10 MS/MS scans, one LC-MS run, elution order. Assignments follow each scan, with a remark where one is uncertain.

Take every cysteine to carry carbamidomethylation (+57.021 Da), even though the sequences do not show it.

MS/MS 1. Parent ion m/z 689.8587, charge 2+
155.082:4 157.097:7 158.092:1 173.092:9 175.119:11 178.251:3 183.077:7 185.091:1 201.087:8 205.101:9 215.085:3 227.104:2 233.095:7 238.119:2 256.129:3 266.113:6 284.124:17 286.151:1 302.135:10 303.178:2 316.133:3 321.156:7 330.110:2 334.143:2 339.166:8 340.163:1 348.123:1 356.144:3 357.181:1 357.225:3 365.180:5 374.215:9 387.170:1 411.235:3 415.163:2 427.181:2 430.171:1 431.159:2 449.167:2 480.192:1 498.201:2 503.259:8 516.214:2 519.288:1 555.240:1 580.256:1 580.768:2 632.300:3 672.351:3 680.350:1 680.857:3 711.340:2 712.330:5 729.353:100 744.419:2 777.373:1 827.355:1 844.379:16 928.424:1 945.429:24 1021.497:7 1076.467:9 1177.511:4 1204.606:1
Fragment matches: 175.12: y1 +R, 519.29: y5, 777.37: y7 +EE, 1021.50: y9 +PF, 357.23: b3 +VTR, 158.09: y1-NH3, 357.18: b6-NH3(2+), 680.35: precursor-H2O(2+), 680.86: precursor-H2O(2+) 13C
Candidate: VTRPFEESSVAR picked at isotope +1
How sure: 0.60
Competing matches: other (0.40)

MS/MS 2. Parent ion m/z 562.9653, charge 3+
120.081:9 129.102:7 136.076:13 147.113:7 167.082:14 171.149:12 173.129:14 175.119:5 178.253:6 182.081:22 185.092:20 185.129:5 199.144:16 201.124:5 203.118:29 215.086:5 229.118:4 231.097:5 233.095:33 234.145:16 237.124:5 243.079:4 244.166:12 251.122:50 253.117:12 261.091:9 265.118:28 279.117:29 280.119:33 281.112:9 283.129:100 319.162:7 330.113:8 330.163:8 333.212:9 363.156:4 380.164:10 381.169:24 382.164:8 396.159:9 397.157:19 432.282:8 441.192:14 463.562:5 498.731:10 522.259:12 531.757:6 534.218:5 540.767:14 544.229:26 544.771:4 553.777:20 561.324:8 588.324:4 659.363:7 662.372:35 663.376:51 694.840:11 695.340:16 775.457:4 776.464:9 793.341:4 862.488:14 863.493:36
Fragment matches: 147.11: y1 +K, 319.16: y3 +DG, 694.84: y12(2+), 463.56: y12(3+), 199.14: b2 +VV, 129.10: y1-H2O, 171.15: a2, 695.34: y12(2+) 13C
Candidate: VVVPMEDEVQIKDGK picked at isotope +1
How sure: 0.30
Competing matches: other (0.70)

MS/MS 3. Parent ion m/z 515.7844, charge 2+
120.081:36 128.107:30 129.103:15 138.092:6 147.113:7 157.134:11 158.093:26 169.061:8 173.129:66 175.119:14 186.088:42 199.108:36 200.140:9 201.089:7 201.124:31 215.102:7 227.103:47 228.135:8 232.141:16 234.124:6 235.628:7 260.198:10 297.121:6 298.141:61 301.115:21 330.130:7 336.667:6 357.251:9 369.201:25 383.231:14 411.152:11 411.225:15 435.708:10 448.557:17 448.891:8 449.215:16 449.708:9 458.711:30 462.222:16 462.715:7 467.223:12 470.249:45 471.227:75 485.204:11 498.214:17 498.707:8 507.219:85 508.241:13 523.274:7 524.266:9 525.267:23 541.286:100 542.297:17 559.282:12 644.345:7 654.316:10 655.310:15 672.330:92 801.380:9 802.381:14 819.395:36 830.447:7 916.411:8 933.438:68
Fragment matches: 147.11: y1 +K, 260.20: y2 +I, 357.25: y3 +P, 830.45: y8, 201.12: b2 +SL, 129.10: y1-H2O, 173.13: a2
Candidate: SLMDAGVPIK
How sure: 0.45
Competing matches: other (0.55)

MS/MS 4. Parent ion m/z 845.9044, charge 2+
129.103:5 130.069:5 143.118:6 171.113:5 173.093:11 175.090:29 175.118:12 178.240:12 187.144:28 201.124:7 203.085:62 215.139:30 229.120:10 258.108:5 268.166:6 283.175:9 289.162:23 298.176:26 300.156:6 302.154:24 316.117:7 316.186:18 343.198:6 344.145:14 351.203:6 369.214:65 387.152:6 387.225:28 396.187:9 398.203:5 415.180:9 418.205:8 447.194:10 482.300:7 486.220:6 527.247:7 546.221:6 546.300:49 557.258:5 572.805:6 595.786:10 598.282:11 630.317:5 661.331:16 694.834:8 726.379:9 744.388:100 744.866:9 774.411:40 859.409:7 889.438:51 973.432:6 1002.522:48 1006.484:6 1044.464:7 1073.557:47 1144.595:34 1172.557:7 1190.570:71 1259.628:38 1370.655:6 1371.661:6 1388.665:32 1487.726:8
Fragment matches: 175.12: y1 +R, 289.16: y2 +N, 418.21: y3 +E, 546.30: y4 +K, 661.33: y5 +D, 774.41: y6 +L, 889.44: y7 +D, 1002.52: y8 +L, 1073.56: y9 +A, 1144.60: y10 +A, 572.81: y10(2+), 1259.63: y11 +D, 630.32: y11(2+), 1388.67: y12 +E, 694.83: y12(2+), 1487.73: y13 +V, 203.09: b2 +MA, 302.15: b3 +V, 546.22: b5 +ED, 1370.66: y12-H2O, 175.09: a2, 143.12: AV-CO internal, 171.11: AV internal, 201.12: VE-CO internal, 229.12: VE internal, 258.11: DAA internal, 300.16: AVE internal, 316.12: EDA internal, 344.15: VED internal, 387.15: EDAA internal, 415.18: AVED internal, 1371.66: y12-H2O 13C
Candidate: MAVEDAALDLDKENR picked at isotope +1
How sure: 0.90
Competing matches: none
Bonds covered: 13 of 14 | Organism: Moorella thermoacetica

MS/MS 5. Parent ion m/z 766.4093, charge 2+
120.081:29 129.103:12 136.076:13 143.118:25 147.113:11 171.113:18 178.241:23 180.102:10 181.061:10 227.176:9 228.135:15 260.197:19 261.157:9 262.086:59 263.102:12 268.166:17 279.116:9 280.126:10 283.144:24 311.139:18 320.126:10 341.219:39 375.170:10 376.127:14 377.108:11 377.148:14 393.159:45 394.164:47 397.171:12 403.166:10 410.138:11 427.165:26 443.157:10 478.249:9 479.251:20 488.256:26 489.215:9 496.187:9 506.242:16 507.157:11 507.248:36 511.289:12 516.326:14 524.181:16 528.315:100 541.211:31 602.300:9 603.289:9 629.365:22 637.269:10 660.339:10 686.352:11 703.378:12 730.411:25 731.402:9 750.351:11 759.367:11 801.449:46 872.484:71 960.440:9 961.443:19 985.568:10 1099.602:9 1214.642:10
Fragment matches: 147.11: y1 +K, 261.16: y2 +N, 528.32: y4 +PK(ac), 629.37: y5 +T, 730.41: y6 +T, 801.45: y7 +A, 872.48: y8 +A, 985.57: y9 +L, 1099.60: y10 +N, 1214.64: y11 +D, 171.11: b2 +AV, 660.34: b6, 129.10: y1-H2O, 511.29: y4-NH3, 143.12: a2, 377.15: FDN internal, 120.08: imm(F)
Candidate: AVFDNLAATTPK(ac)NK
How sure: 0.90
Competing matches: none
Bonds covered: 11 of 13

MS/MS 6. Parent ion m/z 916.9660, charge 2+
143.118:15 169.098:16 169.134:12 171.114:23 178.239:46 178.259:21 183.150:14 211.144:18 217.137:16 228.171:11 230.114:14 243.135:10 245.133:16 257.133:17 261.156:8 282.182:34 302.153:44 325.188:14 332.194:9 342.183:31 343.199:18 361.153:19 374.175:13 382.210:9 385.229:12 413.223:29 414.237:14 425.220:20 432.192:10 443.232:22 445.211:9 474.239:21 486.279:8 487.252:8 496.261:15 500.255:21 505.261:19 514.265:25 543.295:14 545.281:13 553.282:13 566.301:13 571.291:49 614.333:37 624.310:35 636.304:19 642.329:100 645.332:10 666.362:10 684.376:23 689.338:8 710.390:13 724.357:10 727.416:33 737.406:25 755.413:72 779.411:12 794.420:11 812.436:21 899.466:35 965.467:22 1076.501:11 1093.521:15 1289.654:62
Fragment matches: 261.16: y2 +NK, 332.19: y3 +A, 566.30: y5 +YA, 779.41: y8 +GGV, 965.47: y10 +GE, 1093.52: y11 +Q, 1289.65: y13 +PV, 645.33: y13(2+), 171.11: b2 +AV, 302.15: b3 +M, 474.24: y10-H2O(2+), 1076.50: y11-NH3, 143.12: a2
Candidate: AVMLEPVQGEGGVYAANK
How sure: 0.99
Competing matches: none
Bonds covered: 9 of 17 | Cleavage: one end was not made by the enzyme

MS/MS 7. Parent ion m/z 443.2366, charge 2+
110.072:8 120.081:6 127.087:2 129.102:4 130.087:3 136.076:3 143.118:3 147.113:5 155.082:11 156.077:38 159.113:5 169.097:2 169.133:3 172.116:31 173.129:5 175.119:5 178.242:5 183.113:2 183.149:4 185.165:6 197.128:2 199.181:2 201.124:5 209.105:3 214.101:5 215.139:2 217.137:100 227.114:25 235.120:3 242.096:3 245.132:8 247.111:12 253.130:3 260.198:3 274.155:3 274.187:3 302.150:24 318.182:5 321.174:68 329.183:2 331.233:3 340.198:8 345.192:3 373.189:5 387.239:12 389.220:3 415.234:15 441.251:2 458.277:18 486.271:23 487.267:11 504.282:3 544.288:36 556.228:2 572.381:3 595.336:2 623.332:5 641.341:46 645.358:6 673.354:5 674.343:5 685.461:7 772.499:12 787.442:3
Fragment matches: 156.08: y1 +H, 227.11: y2 +A, 340.20: y3 +L, 487.27: y4 +F, 544.29: y5 +G, 641.34: y6 +P, 321.17: y6(2+), 245.13: b2 +MI, 209.11: y2-H2O, 217.14: a2, 127.09: PG-CO internal, 155.08: PG internal, 302.15: PGF internal, 318.18: GFL internal, 389.22: GFLA internal, 415.23: IPGF internal, 486.27: PGFLA internal, 110.07: imm(H), 120.08: imm(F)
Candidate: MIPGFLAH
How sure: 0.99
Competing matches: none
Bonds covered: 6 of 7 | Organism: Moorella thermoacetica | Cleavage: one end was not made by the enzyme

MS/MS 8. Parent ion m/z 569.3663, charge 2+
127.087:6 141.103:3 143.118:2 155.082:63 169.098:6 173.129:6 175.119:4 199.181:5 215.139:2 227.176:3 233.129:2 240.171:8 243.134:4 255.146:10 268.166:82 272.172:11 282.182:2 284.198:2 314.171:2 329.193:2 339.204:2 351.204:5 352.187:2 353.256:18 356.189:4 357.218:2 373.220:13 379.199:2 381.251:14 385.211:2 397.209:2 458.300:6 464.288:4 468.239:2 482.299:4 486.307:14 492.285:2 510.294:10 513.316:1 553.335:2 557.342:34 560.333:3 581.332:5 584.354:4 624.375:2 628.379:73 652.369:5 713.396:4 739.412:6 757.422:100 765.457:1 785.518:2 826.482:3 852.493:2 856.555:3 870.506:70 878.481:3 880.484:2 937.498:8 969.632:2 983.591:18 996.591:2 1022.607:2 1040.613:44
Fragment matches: 272.17: y2 +RP, 486.31: y4 +TL, 557.34: y5 +A, 255.15: y2-NH3, 282.18: b5-NH3(2+)
Candidate: PKRVVATLRP picked at isotope +1
How sure: 0.25
Competing matches: PAIATLIPTLK (0.15); other (0.60)
Another sequence also explains some of the peaks.

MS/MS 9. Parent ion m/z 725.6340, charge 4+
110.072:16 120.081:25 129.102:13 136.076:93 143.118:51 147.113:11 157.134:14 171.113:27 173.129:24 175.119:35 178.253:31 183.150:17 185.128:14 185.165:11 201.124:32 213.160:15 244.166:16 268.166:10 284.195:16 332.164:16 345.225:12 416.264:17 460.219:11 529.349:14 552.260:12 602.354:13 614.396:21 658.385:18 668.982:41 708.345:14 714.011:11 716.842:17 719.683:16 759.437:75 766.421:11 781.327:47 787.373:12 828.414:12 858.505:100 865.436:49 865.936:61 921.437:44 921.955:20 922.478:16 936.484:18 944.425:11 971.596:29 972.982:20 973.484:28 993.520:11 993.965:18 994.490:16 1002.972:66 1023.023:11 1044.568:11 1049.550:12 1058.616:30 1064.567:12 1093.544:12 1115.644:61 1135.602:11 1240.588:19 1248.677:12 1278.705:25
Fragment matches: 175.12: y1 +R, 787.37: y7, 972.98: y17(2+), 171.11: b2 +IG, 143.12: a2, 110.07: imm(H), 136.08: imm(Y), 973.48: y17(2+) 13C
Candidate: IGQTLSLAAVYQGLHTTMLISHGTETR picked at isotope +1
How sure: 0.35
Competing matches: other (0.65)

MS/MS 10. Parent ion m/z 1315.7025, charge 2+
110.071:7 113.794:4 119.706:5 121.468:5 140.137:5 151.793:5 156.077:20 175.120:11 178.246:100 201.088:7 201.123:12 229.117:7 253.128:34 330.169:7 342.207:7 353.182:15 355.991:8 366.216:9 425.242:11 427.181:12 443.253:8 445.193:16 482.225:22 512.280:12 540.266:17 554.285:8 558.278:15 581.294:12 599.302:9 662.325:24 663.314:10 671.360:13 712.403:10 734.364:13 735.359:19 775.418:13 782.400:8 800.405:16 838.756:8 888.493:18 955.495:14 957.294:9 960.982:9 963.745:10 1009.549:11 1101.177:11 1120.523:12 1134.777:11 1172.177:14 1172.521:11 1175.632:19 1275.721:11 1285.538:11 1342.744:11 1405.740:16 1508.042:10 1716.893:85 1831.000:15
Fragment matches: 175.12: y1 +R, 662.33: y6, 775.42: y7 +I, 888.49: y8 +I, 1175.63: y11 +STV, 1405.74: y13 +MV, 1716.89: y16 +PVD, 229.12: b2 +DL, 445.19: b4 +DT, 558.28: b5 +L, 671.36: b6 +L, 800.41: b7 +E, 427.18: b4-H2O, 540.27: b5-H2O, 782.40: b7-H2O, 201.12: a2, 330.17: LDT internal, 425.24: LPVD internal, 443.25: LDTL internal
Candidate: DLDTLLELPVDMVSTVIIGNSQTR picked at isotope +1
How sure: 0.90
Competing matches: none
Bonds covered: 12 of 23

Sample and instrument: The biological source of the sample is Moorella thermoacetica ATCC 39073. Proteins extracted with 1% SDS and 8 M urea, sonicated, trypsin digested, C18 spin column cleanup; EASY-nano-LC 1200 coupled to Orbitrap Fusion Lumos, DDA, label-free. Recorded for this sample: strain: ATCC 39073. Digestion of the proteins employed trypsin. Fragmentation by HCD; spectra measured on Orbitrap Fusion Lumos.